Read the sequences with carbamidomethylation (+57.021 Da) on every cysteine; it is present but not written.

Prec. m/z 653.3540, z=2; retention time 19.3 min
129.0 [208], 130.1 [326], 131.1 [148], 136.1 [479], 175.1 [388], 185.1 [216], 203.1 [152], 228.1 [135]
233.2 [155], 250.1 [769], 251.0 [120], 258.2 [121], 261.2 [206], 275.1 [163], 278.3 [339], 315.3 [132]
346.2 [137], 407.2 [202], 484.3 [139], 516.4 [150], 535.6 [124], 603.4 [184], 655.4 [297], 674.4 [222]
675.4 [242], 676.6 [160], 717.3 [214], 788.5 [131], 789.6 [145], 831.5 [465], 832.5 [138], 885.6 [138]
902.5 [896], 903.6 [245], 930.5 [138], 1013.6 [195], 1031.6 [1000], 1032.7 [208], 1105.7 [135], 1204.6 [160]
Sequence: TTSSAAIGTGLAQK, 90%
Molecular formula: C54H96N16O21
Error: -0.1 ppm
Intensity explained: 36%
Bonds covered: 6 of 13
From protein: Septum site-determining protein MinD (minD, P57411)
Peaks accounted for: {"y_2": 275.1, "y_3": 346.2, "y_5": 516.4, "y_7": 674.4, "y_13": 1204.6, "b_2": 203.1, "b_12": 1031.6, "y_1-H2O": 129.0, "y_1-NH3": 130.1, "y_2-NH3": 258.2, "b_2-H2O": 185.1, "b_12-H2O": 1013.6, "a_2": 175.1, "b_12 13C": 1032.7}

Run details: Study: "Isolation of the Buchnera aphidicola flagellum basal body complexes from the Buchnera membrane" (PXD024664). Taxon: Buchnera aphidicola str. APS (Acyrthosiphon pisum). Experimental condition: strain: APS (symbiont of Acyrthosiphon pisum); material: Buchnera cells isolated from pea aphids; host: Acyrthosiphon pisum line LSR1, 4th instar. Digestion: trypsin. Measured on Orbitrap Fusion. Fragments were measured at unit resolution, so match them within 0.5 m/z.